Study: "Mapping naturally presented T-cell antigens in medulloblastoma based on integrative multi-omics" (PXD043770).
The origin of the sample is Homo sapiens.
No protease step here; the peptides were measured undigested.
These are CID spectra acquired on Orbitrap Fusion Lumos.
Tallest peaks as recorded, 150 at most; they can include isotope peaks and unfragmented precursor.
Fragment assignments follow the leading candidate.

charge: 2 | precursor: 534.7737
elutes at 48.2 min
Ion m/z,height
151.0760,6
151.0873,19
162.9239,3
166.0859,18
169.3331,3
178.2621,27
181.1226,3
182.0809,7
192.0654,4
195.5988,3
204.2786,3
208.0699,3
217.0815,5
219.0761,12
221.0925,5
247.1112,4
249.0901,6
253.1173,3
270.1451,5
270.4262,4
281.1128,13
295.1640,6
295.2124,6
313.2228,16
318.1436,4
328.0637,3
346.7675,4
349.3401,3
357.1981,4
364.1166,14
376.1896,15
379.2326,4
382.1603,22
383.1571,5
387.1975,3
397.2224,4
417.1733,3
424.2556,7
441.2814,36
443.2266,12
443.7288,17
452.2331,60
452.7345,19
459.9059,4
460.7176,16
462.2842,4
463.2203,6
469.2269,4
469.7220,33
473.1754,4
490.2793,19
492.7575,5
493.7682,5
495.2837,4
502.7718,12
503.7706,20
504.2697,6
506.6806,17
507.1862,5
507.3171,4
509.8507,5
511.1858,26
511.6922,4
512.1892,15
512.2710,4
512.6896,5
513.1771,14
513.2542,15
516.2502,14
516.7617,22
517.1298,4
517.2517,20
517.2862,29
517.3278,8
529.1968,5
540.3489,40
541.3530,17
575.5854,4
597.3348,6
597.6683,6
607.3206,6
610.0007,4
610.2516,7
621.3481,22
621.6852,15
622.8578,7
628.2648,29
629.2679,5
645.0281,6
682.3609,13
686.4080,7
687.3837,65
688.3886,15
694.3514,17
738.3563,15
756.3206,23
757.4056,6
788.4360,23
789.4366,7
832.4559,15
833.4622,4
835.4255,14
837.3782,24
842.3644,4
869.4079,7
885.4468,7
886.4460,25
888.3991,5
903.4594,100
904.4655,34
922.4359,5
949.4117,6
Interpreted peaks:
y1	166.09
int. TD	217.08
int. VM[Oxidation]	247.11
int. M[Oxidation]T	249.09
y2	281.11
b3-H2O	295.21
b3	313.22
int. M[Oxidation]TD	364.12
y3	382.16
b4-NH3	424.26
b4	441.28
b8-H2O++	443.23
b8++	452.23
b8++ M+1	452.73
p-CH4SO++	502.77
y4-H2O	511.19
y4-H2O M+1	512.19
y4	529.20
b5	540.35
b5 M+1	541.35
y5-H2O	610.25
y5	628.26
y5 M+1	629.27
b6	687.38
b6 M+1	688.39
y6	756.32
b7	788.44
b7 M+1	789.44
y7	869.41
b8-H2O	885.45
b8	903.46
b8 M+1	904.47
y8-H2O	922.44
Top candidate: KALQVM[Oxidation]TDF - 99%
Modifications: oxidation on M6; Share of listed intensity explained: 49%; Cleavages seen: 7 of 8; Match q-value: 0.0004; From protein: AP-1 complex subunit beta-1 (AP1B1, Q10567)